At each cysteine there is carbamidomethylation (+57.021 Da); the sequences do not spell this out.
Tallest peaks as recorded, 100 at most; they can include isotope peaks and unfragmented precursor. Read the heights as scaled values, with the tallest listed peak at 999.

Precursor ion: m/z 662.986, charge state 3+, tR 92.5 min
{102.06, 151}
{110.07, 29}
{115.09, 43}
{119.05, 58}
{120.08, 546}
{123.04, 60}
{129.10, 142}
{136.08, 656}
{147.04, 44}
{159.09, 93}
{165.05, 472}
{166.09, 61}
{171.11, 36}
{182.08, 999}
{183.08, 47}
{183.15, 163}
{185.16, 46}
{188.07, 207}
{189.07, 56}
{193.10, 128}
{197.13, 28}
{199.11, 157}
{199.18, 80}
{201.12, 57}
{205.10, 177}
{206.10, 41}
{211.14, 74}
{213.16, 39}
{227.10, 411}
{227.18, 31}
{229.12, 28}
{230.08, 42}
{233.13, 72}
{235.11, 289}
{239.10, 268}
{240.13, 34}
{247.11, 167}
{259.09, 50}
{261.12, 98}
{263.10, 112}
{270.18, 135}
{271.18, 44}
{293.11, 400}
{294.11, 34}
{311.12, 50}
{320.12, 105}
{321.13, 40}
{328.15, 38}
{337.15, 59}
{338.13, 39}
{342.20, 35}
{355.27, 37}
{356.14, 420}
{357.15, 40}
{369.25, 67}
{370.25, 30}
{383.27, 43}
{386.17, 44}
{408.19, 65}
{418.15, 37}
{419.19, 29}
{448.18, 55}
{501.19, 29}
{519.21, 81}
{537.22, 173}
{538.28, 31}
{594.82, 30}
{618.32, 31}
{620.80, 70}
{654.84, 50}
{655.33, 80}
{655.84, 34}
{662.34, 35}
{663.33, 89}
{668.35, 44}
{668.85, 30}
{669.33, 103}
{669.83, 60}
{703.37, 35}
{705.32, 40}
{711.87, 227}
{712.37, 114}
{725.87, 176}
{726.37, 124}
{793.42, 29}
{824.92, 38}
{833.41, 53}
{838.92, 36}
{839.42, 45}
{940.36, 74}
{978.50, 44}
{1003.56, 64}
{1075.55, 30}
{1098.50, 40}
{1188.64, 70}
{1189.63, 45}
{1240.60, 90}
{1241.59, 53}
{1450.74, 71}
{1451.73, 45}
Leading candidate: N[+0.9840]FGQKEKPYFPIPEEY
Assignment confidence: 98%
Chemical formula: C95H131N19O28; Calculated mass: 1985.9411 Da; Explained intensity: 61%; Observed mass: 1985.936 Da; Order taken from the database: N1-F2, K5-E6, P8-F10, P13-E14
What each peak is:
- 182.08: y1
- 311.12: y2
- 537.22: y4
- 263.10: b2
- 320.12: b3
- 448.18: b4
- 705.32: b6
- 833.41: b7
- 1240.60: b10
- 620.80: b10²⁺
- 669.33: b11²⁺
- 1450.74: b12
- 725.87: b12²⁺
- 838.92: b14²⁺
- 293.11: y2-H2O
- 519.21: y4-H2O
- 235.11: a2
- 183.15: PI-CO internal
- 199.11: PE-CO internal
- 205.10: FG internal
- 211.14: PI internal
- 227.10: PE internal
- 233.13: PY-CO internal
- 259.09: EE internal
- 261.12: PY internal
- 338.13: PEE-H2O internal
- 356.14: PEE internal
- 408.19: PYF internal
- 618.32: PYFPI internal
- 102.06: immonium E
- 120.08: immonium F
- 136.08: immonium Y
- 183.08: y1 isotope
- 206.10: FG internal isotope
- 294.11: y2-H2O isotope
- 321.13: b3 isotope
- 357.15: PEE internal isotope
- 669.83: b11²⁺ isotope
- 726.37: b12²⁺ isotope
- 839.42: b14²⁺ isotope
- 1241.59: b10 isotope

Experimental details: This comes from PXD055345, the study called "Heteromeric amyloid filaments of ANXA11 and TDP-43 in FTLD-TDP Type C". Material from Homo sapiens was analysed. Experimental condition: material: prefrontal cortex, sarkosyl-insoluble filament extract; clinical group: FTLD-TDP type C; extract: sarkosyl-insoluble, chymotrypsin digest; fraction: 4. Protease for the digest: chymotrypsin. Instrument used: Q Exactive Plus. Fragmentation used: HCD.